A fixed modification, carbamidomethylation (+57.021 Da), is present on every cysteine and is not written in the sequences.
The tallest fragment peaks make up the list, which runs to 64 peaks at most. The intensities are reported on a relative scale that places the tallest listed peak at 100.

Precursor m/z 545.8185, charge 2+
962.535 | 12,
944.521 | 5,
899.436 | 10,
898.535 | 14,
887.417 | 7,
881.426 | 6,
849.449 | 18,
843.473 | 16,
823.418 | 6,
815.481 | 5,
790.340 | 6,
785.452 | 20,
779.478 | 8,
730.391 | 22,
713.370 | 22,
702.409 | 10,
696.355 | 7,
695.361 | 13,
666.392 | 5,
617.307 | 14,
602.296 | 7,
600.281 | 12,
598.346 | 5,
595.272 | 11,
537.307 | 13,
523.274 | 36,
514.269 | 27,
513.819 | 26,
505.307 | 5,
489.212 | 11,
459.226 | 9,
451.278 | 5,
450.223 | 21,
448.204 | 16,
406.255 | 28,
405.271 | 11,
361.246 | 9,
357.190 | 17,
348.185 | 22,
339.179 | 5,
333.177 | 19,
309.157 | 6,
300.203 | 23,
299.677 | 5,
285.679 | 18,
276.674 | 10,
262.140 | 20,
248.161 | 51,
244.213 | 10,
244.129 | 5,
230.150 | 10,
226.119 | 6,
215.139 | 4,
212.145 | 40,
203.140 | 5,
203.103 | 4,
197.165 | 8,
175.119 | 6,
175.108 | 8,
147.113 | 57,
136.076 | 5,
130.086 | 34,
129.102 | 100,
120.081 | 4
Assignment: KIM(+15.99)NNLITK
Probability correct: 0.99
Other candidates: none in contention
Mods: oxidation on M3 | Elemental formula: C47H87N13O14S | Theoretical neutral mass: 1089.6216 Da | Precursor error: +0.8 ppm | Matched intensity: 53% | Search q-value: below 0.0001 | Precursor neutral mass: 1089.622 Da
Explained peaks:
962.535 | 12 <y8>,
944.521 | 5 <b8>,
899.436 | 10 <none>,
898.535 | 14 <y8-CH4SO>,
887.417 | 7 <none>,
881.426 | 6 <none>,
849.449 | 18 <y7>,
843.473 | 16 <b7>,
823.418 | 6 <none>,
815.481 | 5 <a7>,
790.340 | 6 <none>,
785.452 | 20 <y7-CH4SO>,
779.478 | 8 <b7-CH4SO>,
730.391 | 22 <b6>,
713.370 | 22 <b6-NH3>,
702.409 | 10 <y6>,
696.355 | 7 <none>,
695.361 | 13 <none>,
666.392 | 5 <b6-CH4SO>,
617.307 | 14 <b5>,
602.296 | 7 <none>,
600.281 | 12 <b5-NH3>,
598.346 | 5 <none>,
595.272 | 11 <none>,
537.307 | 13 <prec-NH3^2>,
523.274 | 36 <none>,
514.269 | 27 <none>,
513.819 | 26 <prec-CH4SO^2>,
505.307 | 5 <none>,
489.212 | 11 <internal IM(+15.99)NN>,
459.226 | 9 <none>,
451.278 | 5 <none>,
450.223 | 21 <none>,
448.204 | 16 <none>,
406.255 | 28 <none>,
405.271 | 11 <none>,
361.246 | 9 <y3>,
357.190 | 17 <b6-NH3^2>,
348.185 | 22 <none>,
339.179 | 5 <none>,
333.177 | 19 <none>,
309.157 | 6 <b5^2>,
300.203 | 23 <none>,
299.677 | 5 <none>,
285.679 | 18 <none>,
276.674 | 10 <none>,
262.140 | 20 <none>,
248.161 | 51 <y2>,
244.213 | 10 <none>,
244.129 | 5 <none>,
230.150 | 10 <y2-H2O>,
226.119 | 6 <none>,
215.139 | 4 <none>,
212.145 | 40 <none>,
203.140 | 5 <none>,
203.103 | 4 <none>,
197.165 | 8 <none>,
175.119 | 6 <none>,
175.108 | 8 <none>,
147.113 | 57 <y1>,
136.076 | 5 <none>,
130.086 | 34 <y1-NH3>,
129.102 | 100 <y1-H2O>,
120.081 | 4 <none>

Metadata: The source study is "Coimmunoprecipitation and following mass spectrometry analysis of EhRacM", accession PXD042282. Source organism: Entamoeba histolytica HM-1:IMSS. Experimental condition: strain: HM-1:IMSS; material: trophozoites; genotype: HA-EhRacM overexpression; treatment: DSP crosslinking; medium: BIS medium; extract: anti-HA co-immunoprecipitation eluate. The digestion used trypsin. Data acquired on Orbitrap Fusion Lumos.